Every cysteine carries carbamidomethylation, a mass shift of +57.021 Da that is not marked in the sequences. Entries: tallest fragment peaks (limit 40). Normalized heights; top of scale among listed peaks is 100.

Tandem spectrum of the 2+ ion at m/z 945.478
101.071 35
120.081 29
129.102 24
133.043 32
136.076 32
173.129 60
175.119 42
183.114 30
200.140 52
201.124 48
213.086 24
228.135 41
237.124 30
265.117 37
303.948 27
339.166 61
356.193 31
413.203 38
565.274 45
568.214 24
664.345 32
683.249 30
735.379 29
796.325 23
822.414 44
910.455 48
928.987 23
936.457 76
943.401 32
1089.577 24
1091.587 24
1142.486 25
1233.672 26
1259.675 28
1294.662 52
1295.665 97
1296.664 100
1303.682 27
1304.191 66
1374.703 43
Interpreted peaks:
y1 175.12
a2 129.10
parent-H2O^2+ 936.46
Imm-Q 101.07
Imm-Y 136.08
Candidate: GVSPPGEALGHQRHYER (25%); else TEAWVLETAGSLWAAQ[Deamidated]R (20%)

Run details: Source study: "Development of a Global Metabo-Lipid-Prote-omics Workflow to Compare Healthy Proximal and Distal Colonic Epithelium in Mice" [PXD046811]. Species: Mus musculus. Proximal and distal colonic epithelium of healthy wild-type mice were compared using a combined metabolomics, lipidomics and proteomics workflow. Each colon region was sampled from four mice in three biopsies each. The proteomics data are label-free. Experimental condition: genotype: wild type; health: healthy. Digestion was done with trypsin. The peptide ions were fragmented by HCD; the mass spectrometer was Q Exactive HF-X.